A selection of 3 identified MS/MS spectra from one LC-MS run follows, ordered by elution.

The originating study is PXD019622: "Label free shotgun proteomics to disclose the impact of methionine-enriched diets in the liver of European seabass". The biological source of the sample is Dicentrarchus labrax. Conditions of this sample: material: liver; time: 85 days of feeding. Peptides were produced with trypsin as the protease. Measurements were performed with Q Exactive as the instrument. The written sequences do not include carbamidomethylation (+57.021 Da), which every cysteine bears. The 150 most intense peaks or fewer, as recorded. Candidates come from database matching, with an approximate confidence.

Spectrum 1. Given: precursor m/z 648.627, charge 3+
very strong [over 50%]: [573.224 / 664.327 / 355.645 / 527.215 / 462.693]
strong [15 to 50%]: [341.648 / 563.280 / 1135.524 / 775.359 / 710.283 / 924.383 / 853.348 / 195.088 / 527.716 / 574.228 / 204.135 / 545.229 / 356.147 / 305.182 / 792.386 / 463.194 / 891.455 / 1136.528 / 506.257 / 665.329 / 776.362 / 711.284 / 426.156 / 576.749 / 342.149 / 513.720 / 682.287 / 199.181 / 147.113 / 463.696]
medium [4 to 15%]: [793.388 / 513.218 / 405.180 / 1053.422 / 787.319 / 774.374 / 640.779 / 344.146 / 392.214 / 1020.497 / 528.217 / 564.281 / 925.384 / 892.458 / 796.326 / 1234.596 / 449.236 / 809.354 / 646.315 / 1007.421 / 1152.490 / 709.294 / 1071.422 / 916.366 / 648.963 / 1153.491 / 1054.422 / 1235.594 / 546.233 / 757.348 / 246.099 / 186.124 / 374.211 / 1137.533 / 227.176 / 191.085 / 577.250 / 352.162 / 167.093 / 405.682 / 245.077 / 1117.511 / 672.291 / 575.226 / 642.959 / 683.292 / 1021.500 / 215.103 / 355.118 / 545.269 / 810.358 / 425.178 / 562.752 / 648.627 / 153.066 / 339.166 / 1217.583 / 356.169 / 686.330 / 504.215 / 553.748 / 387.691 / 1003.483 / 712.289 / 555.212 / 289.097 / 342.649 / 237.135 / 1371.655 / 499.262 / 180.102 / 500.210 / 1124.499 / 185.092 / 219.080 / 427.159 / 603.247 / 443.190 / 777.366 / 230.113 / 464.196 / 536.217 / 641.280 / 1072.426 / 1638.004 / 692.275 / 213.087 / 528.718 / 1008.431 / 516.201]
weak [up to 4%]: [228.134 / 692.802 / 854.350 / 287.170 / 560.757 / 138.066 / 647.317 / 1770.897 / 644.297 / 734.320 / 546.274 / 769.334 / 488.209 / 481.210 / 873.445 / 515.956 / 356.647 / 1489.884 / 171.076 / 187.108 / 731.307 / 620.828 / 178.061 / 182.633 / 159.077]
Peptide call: HGCAFHVDEVQTGGGSTGK, confident, 99%
Calculated monoisotopic mass: 1942.8592 Da; Bonds covered: 17 of 18
Peak labels:
147.113 → y1
159.077 → int TG
167.093 → a2
178.061 → b3++
186.124 → y2-H2O
187.108 → y2-NH3
195.088 → b2
204.135 → y2
215.103 → int VD
228.134 → int VQ
230.113 → int QT
237.135 → int HV
245.077 → int DE
287.170 → y3-H2O
289.097 → int GCA
305.182 → y3
344.146 → int VDE
352.162 → int HVD
355.118 → b3
355.645 → b6++
356.147 → b6++ isotope
356.647 → b6++ 2nd isotope
387.691 → y9-H2O++
392.214 → y4
405.180 → b7++
405.682 → b7++ isotope
426.156 → b4
427.159 → b4 isotope
449.236 → y5
462.693 → b8++
463.194 → b8++ isotope
463.696 → b8++ 2nd isotope
464.196 → b8++ 3rd isotope
506.257 → y6
516.201 → int CAFH
527.215 → b9++
527.716 → b9++ isotope
528.217 → b9++ 2nd isotope
528.718 → b9++ 3rd isotope
545.229 → a5
545.269 → y7-H2O
546.233 → a5 isotope
546.274 → y7-H2O isotope
555.212 → b5-H2O
563.280 → y7
564.281 → y7 isotope
573.224 → b5
574.228 → b5 isotope
575.226 → b5 2nd isotope
576.749 → b10++
577.250 → b10++ isotope
640.779 → b11++
641.280 → b11++ isotope
642.959 → p-NH3+++
646.315 → y8-H2O
647.317 → y8-H2O isotope
648.627 → p+++
648.963 → p+++ isotope
664.327 → y8
665.329 → y8 isotope
682.287 → a6
683.292 → a6 isotope
686.330 → y14++
692.275 → b6-H2O
710.283 → b6
711.284 → b6 isotope
712.289 → b6 2nd isotope
774.374 → y9-H2O
775.359 → y9-NH3
776.362 → y9-NH3 isotope
777.366 → y9-NH3 2nd isotope
792.386 → y9
793.388 → y9 isotope
809.354 → b7
810.358 → b7 isotope
873.445 → y10-H2O
891.455 → y10
892.458 → y10 isotope
924.383 → b8
925.384 → b8 isotope
1020.497 → y11
1021.500 → y11 isotope
1053.422 → b9
1054.422 → b9 isotope
1117.511 → y12-H2O
1124.499 → a10
1135.524 → y12
1136.528 → y12 isotope
1137.533 → y12 2nd isotope
1152.490 → b10
1153.491 → b10 isotope
1234.596 → y13
1235.594 → y13 isotope
1371.655 → y14
Apparently also in the isolation window: LLM(+15.99)AGSGCESTR/2 at m/z 649.30, with b2 227.176, b3 374.211, y6 709.294, y7 796.326, y8 853.348, y10 1071.422

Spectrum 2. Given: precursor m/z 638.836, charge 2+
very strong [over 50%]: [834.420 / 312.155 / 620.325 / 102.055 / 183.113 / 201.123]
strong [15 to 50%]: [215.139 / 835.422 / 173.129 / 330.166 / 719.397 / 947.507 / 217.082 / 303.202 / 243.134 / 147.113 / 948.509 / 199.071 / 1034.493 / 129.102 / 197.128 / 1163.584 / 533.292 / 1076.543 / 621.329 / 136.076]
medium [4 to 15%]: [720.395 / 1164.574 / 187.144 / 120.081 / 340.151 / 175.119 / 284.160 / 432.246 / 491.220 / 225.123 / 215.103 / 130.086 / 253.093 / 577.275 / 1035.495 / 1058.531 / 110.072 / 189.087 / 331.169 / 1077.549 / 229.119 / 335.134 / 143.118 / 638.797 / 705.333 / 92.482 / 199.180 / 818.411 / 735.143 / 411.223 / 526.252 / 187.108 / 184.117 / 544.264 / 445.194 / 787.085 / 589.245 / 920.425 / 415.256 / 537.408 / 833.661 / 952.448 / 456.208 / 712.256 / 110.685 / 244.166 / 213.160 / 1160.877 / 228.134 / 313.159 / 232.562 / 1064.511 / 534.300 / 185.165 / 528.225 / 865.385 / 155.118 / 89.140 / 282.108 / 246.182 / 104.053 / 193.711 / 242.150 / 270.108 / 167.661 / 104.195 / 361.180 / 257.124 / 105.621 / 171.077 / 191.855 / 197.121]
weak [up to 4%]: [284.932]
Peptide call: LSEIDVSTEGVK, confident, 99%
Calculated monoisotopic mass: 1275.6558 Da; Bonds covered: 11 of 11
Peak labels:
102.055 → E immonium
129.102 → y1-H2O
130.086 → y1-NH3
147.113 → y1
171.077 → int ST-H2O
173.129 → a2
183.113 → b2-H2O
184.117 → b2-H2O isotope
187.108 → int VS
189.087 → int ST
199.071 → int SE-H2O
201.123 → b2
215.103 → int DV
215.139 → int EI-CO
217.082 → int SE
225.123 → int EI-H2O
229.119 → int ID
243.134 → int EI
246.182 → y2
303.202 → y3
312.155 → b3-H2O
313.159 → b3-H2O isotope
330.166 → b3
331.169 → b3 isotope
432.246 → y4
445.194 → int SEID
533.292 → y5
534.300 → y5 isotope
620.325 → y6
621.329 → y6 isotope
719.397 → y7
720.395 → y7 isotope
834.420 → y8
835.422 → y8 isotope
947.507 → y9
948.509 → y9 isotope
1058.531 → y10-H2O
1076.543 → y10
1077.549 → y10 isotope
1163.584 → y11

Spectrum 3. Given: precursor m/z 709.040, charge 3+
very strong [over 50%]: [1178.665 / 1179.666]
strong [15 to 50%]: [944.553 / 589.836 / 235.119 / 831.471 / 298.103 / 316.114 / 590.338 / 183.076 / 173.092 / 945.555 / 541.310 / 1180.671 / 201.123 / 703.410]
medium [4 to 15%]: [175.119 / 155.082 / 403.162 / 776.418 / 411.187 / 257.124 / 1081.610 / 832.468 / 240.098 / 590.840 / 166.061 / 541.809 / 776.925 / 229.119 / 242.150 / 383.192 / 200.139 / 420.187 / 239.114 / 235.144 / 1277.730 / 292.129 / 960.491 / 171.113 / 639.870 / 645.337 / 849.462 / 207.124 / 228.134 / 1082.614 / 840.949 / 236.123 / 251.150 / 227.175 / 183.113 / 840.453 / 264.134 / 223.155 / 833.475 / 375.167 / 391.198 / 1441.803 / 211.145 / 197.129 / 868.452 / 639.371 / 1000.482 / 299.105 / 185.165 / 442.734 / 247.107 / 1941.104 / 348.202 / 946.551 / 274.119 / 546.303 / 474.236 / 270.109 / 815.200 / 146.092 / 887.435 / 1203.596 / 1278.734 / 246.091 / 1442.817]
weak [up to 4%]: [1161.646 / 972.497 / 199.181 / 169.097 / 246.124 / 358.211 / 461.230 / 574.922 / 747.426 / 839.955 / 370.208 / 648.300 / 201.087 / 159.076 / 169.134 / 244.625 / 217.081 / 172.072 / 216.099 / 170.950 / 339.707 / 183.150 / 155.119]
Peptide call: EADLQQYVPHLQSNTILR, confident, 99%
Calculated monoisotopic mass: 2124.0964 Da; Bonds covered: 9 of 17
Peak labels:
169.134 → int VP-CO
173.092 → a2
175.119 → y1
183.076 → b2-H2O
197.129 → int VP
199.181 → int IL-CO
201.087 → b2
201.123 → int DL-CO
207.124 → int PH-CO
216.099 → int QS
223.155 → int HL-CO
227.175 → int IL
229.119 → int DL
235.119 → int PH
236.123 → int PH isotope
242.150 → int LQ
251.150 → int HL
257.124 → int QQ
264.134 → int QY-CO
292.129 → int QY
298.103 → b3-H2O
299.105 → b3-H2O isotope
316.114 → b3
348.202 → int PHL
370.208 → int LQQ
391.198 → int QYV
411.187 → b4-H2O
420.187 → int QQY
541.310 → y9++
541.809 → y9++ isotope
589.836 → y10++
590.338 → y10++ isotope
590.840 → y10++ 2nd isotope
639.371 → y11++
639.870 → y11++ isotope
703.410 → y6
776.418 → y13-NH3++
776.925 → y13-NH3++ isotope
831.471 → y7
832.468 → y7 isotope
833.475 → y7 2nd isotope
839.955 → y14-H2O++
840.453 → y14-NH3++
840.949 → y14-NH3++ isotope
944.553 → y8
945.555 → y8 isotope
946.551 → y8 2nd isotope
1081.610 → y9
1082.614 → y9 isotope
1161.646 → y10-NH3
1178.665 → y10
1179.666 → y10 isotope
1180.671 → y10 2nd isotope
1277.730 → y11
1278.734 → y11 isotope